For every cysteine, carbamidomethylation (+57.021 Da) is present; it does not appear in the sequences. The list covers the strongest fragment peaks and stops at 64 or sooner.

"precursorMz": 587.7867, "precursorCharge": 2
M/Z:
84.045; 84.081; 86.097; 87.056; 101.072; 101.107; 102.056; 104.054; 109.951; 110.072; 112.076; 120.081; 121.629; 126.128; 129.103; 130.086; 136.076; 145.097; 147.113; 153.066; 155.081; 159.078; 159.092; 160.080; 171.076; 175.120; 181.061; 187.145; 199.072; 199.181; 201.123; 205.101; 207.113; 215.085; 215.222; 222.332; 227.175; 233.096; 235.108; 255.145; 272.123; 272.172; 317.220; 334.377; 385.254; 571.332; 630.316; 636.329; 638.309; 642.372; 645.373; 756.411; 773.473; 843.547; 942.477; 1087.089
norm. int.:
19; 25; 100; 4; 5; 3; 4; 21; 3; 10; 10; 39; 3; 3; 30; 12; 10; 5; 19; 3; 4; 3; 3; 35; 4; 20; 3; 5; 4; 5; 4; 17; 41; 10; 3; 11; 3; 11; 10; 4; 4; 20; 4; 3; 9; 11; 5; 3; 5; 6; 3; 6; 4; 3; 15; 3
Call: MTADNAWLPR, probability 0.99
Mods: none
Elemental formula: C51H79N15O15S
Precursor error: -1.0 ppm
Share of listed intensity explained: 41%
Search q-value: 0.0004
Protein match: Elongation factor 3 (SMACR_03040, A0A8S8ZNZ7)
Protein positions: 845-854
Species: Sordaria macrospora
Specificity: one end was not made by the enzyme
Residues whose order the peaks leave open: M1-T2, A3-D4
Peak annotations:
175.120: y1
272.172: y2
385.254: y3
571.332: y4
642.372: y5
756.411: y6
942.477: y8
233.096: b2
255.145: y2-NH3
215.085: b2-H2O
205.101: a2
86.097: immonium L/I
87.056: immonium N
104.054: immonium M
159.092: immonium W

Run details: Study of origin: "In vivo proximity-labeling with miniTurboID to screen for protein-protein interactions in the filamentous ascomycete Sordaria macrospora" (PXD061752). In terms of species, the sample is from Sordaria macrospora. Experimental condition: material: mycelium, biotin affinity-enriched proteins; medium: Biomalt maize medium. Digestion enzyme: trypsin. The instrument was Q Exactive HF. Multiply charged fragments may be listed at their singly charged m/z, since the data were charge-deconvoluted.